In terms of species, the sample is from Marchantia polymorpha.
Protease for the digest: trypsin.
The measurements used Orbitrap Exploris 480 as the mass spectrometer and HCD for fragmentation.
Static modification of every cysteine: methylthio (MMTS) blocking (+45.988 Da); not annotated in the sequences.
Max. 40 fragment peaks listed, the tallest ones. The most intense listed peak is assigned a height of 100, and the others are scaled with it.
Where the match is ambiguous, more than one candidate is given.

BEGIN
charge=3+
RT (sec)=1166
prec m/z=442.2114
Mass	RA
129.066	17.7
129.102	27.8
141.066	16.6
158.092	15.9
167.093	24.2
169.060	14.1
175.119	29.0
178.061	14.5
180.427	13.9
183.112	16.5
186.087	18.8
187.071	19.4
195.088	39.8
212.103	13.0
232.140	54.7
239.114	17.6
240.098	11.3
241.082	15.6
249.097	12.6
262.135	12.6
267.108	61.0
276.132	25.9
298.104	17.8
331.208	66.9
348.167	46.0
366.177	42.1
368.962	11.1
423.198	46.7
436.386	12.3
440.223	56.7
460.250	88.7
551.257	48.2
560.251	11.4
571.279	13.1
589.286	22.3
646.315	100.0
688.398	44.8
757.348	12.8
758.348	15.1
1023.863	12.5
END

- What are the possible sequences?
  1. HEVGQQGEEVGR (confident, 99%)

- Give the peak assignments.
  158.09 [y1-NH3] | 169.06 [internal GE-H2O] | 175.12 [y1] | 186.09 [internal GQ] | 187.07 [internal GE] | 212.10 [b4++] | 232.14 [y2] | 239.11 [a2] | 249.10 [b2-H2O] | 267.11 [b2] | 276.13 [b5++] | 331.21 [y3] | 348.17 [b3-H2O] | 366.18 [b3] | 423.20 [b4] | 460.25 [y4] | 551.26 [b5] | 571.28 [y5-H2O] | 646.32 [y6] | 757.35 [y7-NH3]

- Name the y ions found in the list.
  y1, y2, y3, y4 and y6.

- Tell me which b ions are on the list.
  b2, b3, b4 and b5.

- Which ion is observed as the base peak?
  The signal at m/z 646.315 corresponds to y6, namely the last 6 residues (GEEVGR), charge 1+.

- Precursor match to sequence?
  Since the calculated m/z is 442.2129, the error works out to -3.3 ppm.